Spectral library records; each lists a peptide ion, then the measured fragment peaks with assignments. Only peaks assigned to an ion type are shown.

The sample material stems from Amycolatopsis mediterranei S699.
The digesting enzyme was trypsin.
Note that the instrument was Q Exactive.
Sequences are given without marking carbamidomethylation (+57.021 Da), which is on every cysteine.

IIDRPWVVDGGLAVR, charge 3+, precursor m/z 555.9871
1168.642 | 6 y11; 880.500 | 51 b7; 852.509 | 28 a7;
786.452 | 38 y8; 781.437 | 45 b6; 776.933 | 31 y14²⁺;
753.440 | 12 a6; 720.389 | 50 y13²⁺; 711.883 | 5 y13-NH3²⁺;
687.378 | 100 y7; 662.875 | 18 y12²⁺; 572.350 | 69 y6;
515.329 | 6 y5; 498.308 | 4 b4; 458.308 | 4 y4;
385.219 | 4 y8-NH3²⁺; 345.224 | 21 y3; 228.135 | 14 int GGL;
227.176 | 5 b2; 199.180 | 52 a2; 175.119 | 21 y1;
159.092 | 4 imm(W)
Probability: 0.99

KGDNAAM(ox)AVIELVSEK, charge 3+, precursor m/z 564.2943
874.413 | 25 b9; 817.464 | 100 y7; 775.339 | 73 b8;
711.340 | 11 b8-CH4SO; 575.338 | 21 y5; 557.267 | 38 b6;
486.231 | 22 b5; 462.255 | 23 y4; 388.173 | 7 b8²⁺;
363.187 | 42 y3; 352.652 | 49 b7²⁺; 284.123 | 20 b3-NH3;
279.137 | 12 b6²⁺; 243.133 | 23 int IE; 173.092 | 9 y3-H2O²⁺;
147.112 | 10 y1; 129.102 | 9 y1-H2O
Probability: 0.99